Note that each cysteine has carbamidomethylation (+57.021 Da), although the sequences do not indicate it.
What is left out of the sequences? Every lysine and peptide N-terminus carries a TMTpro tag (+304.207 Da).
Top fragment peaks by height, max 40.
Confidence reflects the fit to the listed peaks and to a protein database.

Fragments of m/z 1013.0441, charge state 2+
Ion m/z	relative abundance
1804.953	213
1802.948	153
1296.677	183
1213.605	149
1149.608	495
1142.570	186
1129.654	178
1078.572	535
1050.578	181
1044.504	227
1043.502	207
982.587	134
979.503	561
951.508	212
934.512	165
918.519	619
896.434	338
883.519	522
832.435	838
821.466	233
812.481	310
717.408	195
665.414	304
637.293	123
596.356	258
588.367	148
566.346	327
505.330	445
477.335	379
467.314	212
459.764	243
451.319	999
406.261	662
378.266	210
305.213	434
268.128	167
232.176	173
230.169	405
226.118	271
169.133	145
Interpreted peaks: 305.213 is tag ion; 378.266 is a1+; 406.261 is b1+; 451.319 is y1+; 477.335 is a2+; 505.330 is b2+; 566.346 is y2+; 588.367 is b3-CH4SO+; 665.414 is y3+; 717.408 is b4-CH4SO+; 812.481 is y4+; 832.435 is b5-CH4SO+; 883.519 is y5+; 896.434 is b5+; 979.503 is b6-CH4SO+; 982.587 is y6+; 1043.502 is b6+; 1044.504 is b6+ 13C; 1078.572 is b7-CH4SO+; 1129.654 is y7+; 1142.570 is b7+; 1149.608 is b8-CH4SO+; 1213.605 is b8+; 1296.677 is b9-CH4SO+
Interpretation: TVM[Oxidation]EN[Deamidated]FVAFVDK (prob. 98%)
Modified residues: oxidation on M3 and deamidation on N5; Theoretical neutral mass: 2024.0786 Da; Error: -2.4 ppm; Matched intensity: 70%; Backbone bonds with an ion: 9 of 11; From protein: Albumin (ALB, P02769); Protein positions: 569-580; Species: Bos taurus; Measured neutral mass: 2024.074 Da; Order taken from the database: M3-N5

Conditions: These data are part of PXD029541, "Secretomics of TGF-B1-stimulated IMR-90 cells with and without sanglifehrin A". This sample is of Homo sapiens origin. Experimental condition: strain: IMR-90; material: lung fibroblast culture supernatant (secretome); method: TMT multiplexed, Orbitrap Fusion Lumos; extract: tryptic peptides. Digested with trypsin.